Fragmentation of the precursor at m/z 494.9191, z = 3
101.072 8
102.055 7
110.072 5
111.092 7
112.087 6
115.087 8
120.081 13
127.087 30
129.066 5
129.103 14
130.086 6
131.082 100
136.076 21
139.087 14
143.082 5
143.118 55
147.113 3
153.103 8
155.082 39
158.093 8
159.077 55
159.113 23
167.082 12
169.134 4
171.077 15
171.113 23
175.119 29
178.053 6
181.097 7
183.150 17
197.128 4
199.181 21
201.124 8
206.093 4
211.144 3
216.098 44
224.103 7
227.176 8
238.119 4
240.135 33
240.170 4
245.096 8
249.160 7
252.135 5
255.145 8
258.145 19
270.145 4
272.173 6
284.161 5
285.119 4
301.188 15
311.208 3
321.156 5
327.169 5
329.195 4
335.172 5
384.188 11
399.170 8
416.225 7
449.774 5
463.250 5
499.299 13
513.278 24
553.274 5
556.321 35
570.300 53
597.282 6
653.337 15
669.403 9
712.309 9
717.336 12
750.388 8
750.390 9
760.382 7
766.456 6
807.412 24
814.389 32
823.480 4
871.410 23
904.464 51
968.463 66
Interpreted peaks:
175.12  y1 +R
272.17  y2 +P
329.20  y3 +G
416.23  y4 +S
513.28  y5 +P
570.30  y6 +G
717.34  y7 +M[Oxidation]
814.39  y8 +P
871.41  y9 +G
968.46  y10 +P
159.08  b2 +SA
216.10  b3 +G
158.09  y1-NH3
255.15  y2-NH3
553.27  y6-NH3
653.34  y7-CH4SO
750.39  y8-CH4SO
807.41  y9-CH4SO
904.46  y10-CH4SO
131.08  a2
240.14  internal GIS-H2O
252.14  internal PGP
258.15  internal GIS
284.16  internal SVP
399.17  internal PGPM[Oxidation]
112.09  immonium R-NH3
Top candidate: SAGISVPGPM[Oxidation]GPSGPR, 99%
PTMs: oxidation on M10
Formula: C62H103N19O21S
Calculated mass: 1481.7297 Da
Precursor error: +3.9 ppm
Cleavages seen: 12 of 15
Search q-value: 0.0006
Protein: Collagen type I alpha 1 chain (COL1A1, A0A9L0RB71)
Neutral mass: 1481.735 Da

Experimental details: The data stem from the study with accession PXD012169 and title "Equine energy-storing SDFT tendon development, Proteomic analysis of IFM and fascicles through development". The sample material stems from Equus caballus. Sample details: material: superficial digital flexor tendon interfascicular matrix. Peptides were generated by digestion with trypsin. These spectra were measured on Q Exactive.